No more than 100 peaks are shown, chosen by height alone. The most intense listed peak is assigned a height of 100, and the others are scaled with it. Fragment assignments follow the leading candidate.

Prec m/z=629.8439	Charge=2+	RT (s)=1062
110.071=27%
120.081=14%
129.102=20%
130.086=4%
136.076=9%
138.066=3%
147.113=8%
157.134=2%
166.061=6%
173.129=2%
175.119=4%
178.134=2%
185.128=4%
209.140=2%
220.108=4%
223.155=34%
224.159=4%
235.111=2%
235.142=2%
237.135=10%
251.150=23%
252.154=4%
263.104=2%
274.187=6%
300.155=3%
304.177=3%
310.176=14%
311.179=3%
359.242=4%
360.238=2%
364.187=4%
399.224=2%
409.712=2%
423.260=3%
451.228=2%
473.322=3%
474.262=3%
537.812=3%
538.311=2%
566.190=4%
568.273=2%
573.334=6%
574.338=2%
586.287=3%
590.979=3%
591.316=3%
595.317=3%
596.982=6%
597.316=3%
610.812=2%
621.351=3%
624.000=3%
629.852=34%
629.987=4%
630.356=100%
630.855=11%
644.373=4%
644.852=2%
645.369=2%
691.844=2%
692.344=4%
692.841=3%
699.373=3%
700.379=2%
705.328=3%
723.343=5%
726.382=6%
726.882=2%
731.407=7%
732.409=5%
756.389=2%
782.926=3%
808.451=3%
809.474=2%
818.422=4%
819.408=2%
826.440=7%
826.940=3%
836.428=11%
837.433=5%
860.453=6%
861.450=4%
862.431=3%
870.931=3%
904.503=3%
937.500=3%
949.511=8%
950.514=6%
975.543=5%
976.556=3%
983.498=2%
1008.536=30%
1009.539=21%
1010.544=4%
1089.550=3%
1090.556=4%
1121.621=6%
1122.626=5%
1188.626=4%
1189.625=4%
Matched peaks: y1 = 147.11, y2 = 310.18, y3 = 423.26, y7 = 808.45, y8 = 937.50, y9 = 1008.54, y10 = 1121.62, b2 = 251.15, b4 = 451.23, b7 = 723.34, b8 = 836.43, b9 = 949.51, y1-H2O = 129.10, y1-NH3 = 130.09, b3-H2O = 304.18, b7-H2O = 705.33, b8-H2O = 818.42, b8-H2O 2+ = 409.71, a2 = 223.16, int IA-CO = 157.13, int IA = 185.13, imm(H) = 110.07, imm(Y) = 136.08, a2 iso1 = 224.16, b2 iso1 = 252.15, y2 iso1 = 311.18, b8 iso1 = 837.43, b9 iso1 = 950.51, y9 iso1 = 1009.54, y9 iso2 = 1010.54, y10 iso1 = 1122.63
Candidate peptides:
#1 HIAENGTLIYK	99%
Modified residues: none
Chemical formula: C57H91N15O17
Calculated mass: 1257.6717 Da
Share of listed intensity explained: 42%
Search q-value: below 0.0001
Protein: Polyphosphate:nucleotide phosphotransferase, PPK2 family (Celly_0138, F0RG13)
Residues: 171-181
Organism: Cellulophaga lytica
Measured neutral mass: 1257.673 Da
Order not fixed by the main ion series: N5-T7

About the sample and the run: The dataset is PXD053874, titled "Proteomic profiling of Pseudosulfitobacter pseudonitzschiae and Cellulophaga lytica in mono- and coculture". The study's record names Cellulophaga lytica and Pseudosulfitobacter pseudonitzschiae. Conditions of this sample: material: cells from agar colonies; medium: RMAR agar (1.2% agar). Proteins were cut into peptides with trypsin. The spectra come from Orbitrap Exploris 480, and fragmentation was by HCD.